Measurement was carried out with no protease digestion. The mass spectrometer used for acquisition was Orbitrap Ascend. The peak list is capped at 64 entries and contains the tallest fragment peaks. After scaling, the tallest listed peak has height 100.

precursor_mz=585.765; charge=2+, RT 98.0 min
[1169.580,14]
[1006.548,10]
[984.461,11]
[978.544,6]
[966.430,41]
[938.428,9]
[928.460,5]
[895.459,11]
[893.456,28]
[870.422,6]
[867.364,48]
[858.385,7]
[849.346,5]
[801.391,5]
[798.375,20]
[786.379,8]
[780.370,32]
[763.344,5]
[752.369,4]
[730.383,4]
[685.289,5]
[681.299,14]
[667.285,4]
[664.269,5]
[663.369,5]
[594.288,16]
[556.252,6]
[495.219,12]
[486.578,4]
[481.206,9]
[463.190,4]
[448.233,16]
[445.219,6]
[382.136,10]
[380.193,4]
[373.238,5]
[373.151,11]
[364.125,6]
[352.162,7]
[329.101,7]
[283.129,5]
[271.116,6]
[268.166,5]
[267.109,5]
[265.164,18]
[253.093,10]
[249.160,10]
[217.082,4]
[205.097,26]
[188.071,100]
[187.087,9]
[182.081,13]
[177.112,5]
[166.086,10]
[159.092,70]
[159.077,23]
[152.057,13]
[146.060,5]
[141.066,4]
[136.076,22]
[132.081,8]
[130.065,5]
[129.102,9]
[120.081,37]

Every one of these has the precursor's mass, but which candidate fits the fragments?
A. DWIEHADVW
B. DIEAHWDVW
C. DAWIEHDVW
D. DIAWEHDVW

Answer: C, DAWIEHDVW. Matching b and y ions: 4 for A, 3 for B, 8 for C and 5 for D.

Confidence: 99%
Peak identities: Imm-W = 159.092 | b7 = 867.364 | b8 = 966.430 | y6-H2O = 780.370 | y1 = 205.097 | a2 = 159.077 | y6 = 798.375 | internal IEHD = 495.219 | y7 = 984.461 | b3 = 373.151 | internal EHD = 382.136 | y1-H2O = 187.087 | internal EHDV = 481.206 | internal HDV = 352.162 | y4 = 556.252 | internal EHD-H2O = 364.125 | b7-H2O = 849.346 | y5 = 685.289 | internal IEH = 380.193 | y5-H2O = 667.285